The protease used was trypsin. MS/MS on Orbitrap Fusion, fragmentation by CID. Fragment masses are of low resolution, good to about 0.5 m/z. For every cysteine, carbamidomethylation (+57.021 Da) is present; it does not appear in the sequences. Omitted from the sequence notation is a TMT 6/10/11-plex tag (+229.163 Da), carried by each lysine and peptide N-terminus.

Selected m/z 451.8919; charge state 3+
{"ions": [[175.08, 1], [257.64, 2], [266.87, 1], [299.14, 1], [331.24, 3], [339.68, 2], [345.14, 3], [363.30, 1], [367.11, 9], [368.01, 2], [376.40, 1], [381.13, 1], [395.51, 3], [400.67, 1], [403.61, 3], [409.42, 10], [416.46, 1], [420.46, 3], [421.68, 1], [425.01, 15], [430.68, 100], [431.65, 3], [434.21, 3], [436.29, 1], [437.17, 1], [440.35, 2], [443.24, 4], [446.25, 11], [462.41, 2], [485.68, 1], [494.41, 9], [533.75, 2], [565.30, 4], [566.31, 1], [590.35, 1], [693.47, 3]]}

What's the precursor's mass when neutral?
The calculation (m/z − 1.00728) × 3 returns 1352.654 Da.

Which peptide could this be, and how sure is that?
HM[Oxidation]M[Oxidation]QNYLR, probability 99%

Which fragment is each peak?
[(257.64, "b2^2"), (331.24, "b3^2"), (367.11, "b1"), (368.01, "b1 isotope"), (395.51, "b4^2"), (434.21, "y3-NH3"), (443.24, "b5-H2O^2"), (446.25, "precursor-H2O^3"), (494.41, "y7^2"), (533.75, "b6^2"), (565.30, "y4"), (566.31, "y4 isotope"), (693.47, "y5")]

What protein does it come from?
Sorting nexin-33 (SNX33, Q8WV41), residues 544 to 551.

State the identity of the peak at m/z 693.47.
The identity of the m/z 693.47 peak is y5: the last 5 residues (QNYLR), charge 1+.

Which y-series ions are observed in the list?
y4, y5 and y7.

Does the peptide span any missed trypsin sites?
Count: 0.